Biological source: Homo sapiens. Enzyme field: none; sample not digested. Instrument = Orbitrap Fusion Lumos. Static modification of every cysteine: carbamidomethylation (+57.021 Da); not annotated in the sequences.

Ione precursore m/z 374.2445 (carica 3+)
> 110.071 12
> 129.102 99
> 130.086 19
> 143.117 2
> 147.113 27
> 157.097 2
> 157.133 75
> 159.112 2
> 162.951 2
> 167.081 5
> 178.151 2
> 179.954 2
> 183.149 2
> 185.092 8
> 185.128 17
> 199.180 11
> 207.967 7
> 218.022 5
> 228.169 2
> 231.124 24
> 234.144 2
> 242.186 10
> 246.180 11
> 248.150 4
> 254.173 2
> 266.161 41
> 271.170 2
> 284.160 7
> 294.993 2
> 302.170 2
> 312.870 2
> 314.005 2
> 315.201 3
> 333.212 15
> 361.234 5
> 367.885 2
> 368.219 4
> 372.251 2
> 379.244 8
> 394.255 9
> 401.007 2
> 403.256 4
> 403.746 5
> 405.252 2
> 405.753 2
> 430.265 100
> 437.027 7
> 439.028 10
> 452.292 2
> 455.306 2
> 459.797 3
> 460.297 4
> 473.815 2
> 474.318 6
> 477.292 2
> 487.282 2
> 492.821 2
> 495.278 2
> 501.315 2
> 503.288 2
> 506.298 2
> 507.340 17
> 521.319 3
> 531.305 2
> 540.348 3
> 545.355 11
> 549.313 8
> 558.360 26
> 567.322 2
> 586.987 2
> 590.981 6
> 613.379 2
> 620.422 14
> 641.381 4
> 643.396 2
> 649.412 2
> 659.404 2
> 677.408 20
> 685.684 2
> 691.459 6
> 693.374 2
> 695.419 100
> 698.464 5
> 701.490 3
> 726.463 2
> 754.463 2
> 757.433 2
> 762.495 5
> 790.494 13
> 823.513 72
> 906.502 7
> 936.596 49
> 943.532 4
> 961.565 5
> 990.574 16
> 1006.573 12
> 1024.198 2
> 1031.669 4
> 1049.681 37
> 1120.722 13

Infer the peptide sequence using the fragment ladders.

Precursor neutral mass is 1119.712 Da (m/z 374.2445, charge state 3+).

We read the y series from the C-terminus, starting from water plus a proton (19.018):
y1 147.113: +128.095 = K
y2 246.180: +99.067 = V
y3 333.212: +87.032 = S
y4 430.265: +97.053 = P
y5 558.360: +128.095 = K
y6 695.419: +137.059 = H
y7 823.513: +128.094 = K
y8 936.596: +113.083 = L/I
y9 1049.681: +113.085 = L/I
MH+ exceeds the last y ion by 71.04, corresponding to A

b-ion series, N-terminus onward, starting at 1.007 (a proton):
b2 185.128: +184.121 = tentatively A + L/I, order unknown
b? 691.459: +506.331 = a gap that this step does not resolve

Calculated mass 1119.713 Da; matched peptide ALIKHKPSVK. The ladders do not distinguish L from I.

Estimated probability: 99%
What each peak is:
imm(H): 110.071
y1-H2O: 129.102
y1-NH3: 130.086
y1: 147.113
PS-CO internal: 157.097
a2: 157.133
PS-H2O internal: 167.081
PS internal: 185.092
b2: 185.128
y2-H2O: 228.169
IK internal: 242.186
y2: 246.180
KH internal: 266.161
y5-NH3(2+): 271.170
PSV internal: 284.160
y8(3+): 312.870
y3-H2O: 315.201
y3: 333.212
IKH internal: 379.244
KHK internal: 394.255
y7-H2O(2+): 403.256
y7-NH3(2+): 403.746
y4: 430.265
y8-H2O(2+): 459.797
IKHK internal: 507.340
y5-H2O: 540.348
b5-H2O: 545.355
y5: 558.360
y6-H2O: 677.408
b6: 691.459
y6: 695.419
y7: 823.513
y8: 936.596
y9-H2O: 1031.669
y9: 1049.681
precursor: 1120.722